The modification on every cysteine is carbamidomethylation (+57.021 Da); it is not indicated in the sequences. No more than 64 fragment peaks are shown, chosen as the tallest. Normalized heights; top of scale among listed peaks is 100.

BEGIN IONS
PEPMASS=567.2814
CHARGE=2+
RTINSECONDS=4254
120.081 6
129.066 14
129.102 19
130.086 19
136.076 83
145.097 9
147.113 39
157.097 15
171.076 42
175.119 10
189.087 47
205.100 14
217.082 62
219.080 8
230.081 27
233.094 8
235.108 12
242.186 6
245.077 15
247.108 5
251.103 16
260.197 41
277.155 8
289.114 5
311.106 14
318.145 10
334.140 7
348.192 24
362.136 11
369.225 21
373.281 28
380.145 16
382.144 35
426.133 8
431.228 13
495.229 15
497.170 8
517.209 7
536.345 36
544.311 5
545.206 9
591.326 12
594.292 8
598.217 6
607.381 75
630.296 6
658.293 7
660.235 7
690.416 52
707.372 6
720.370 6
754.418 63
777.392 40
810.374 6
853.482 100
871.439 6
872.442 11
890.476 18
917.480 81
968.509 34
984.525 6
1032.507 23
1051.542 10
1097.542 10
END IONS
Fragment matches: 853.482: y7-CH4SO | 136.076: imm. Y | 917.480: y7 | 607.381: y5 | 754.418: y6 | 217.082: b2 | 690.416: y6-CH4SO | 189.087: a2 | 260.197: y2 | 147.113: y1 | 536.345: y4 | 382.144: internal YM(+15.99)A | 968.509: y8-CH4SO | 373.281: y3 | 348.192: internal AYL | 1032.507: y8 | 130.086: y1-NH3 | 129.102: y1-H2O | 380.145: b3 | 495.229: internal M(+15.99)AYL | 311.106: internal YM(+15.99) | 235.108: internal AY | 362.136: b3-H2O | 545.206: internal YM(+15.99)AY | 497.170: internal DYM(+15.99)A | 219.080: internal M(+15.99)A | 277.155: internal YL | 426.133: internal DYM(+15.99) | 242.186: y2-H2O | 598.217: b5
Candidate: TDYM(+15.99)AYLLK
Conf.: confident, 99%
Precursor error: +0.7 ppm; Cleavages seen: 8 of 8

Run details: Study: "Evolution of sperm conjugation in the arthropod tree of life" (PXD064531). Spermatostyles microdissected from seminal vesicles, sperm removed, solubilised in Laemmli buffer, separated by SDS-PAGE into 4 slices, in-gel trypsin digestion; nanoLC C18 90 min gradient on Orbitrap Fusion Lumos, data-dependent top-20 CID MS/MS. Sample details: organism: Cuerna striata; material: spermatostyles (pooled from several males); extract: SDS-PAGE gel slice, in-gel tryptic digest; fraction: gel slice 2. The proteins were cleaved with trypsin. What were the spectra measured on? Orbitrap Fusion Lumos.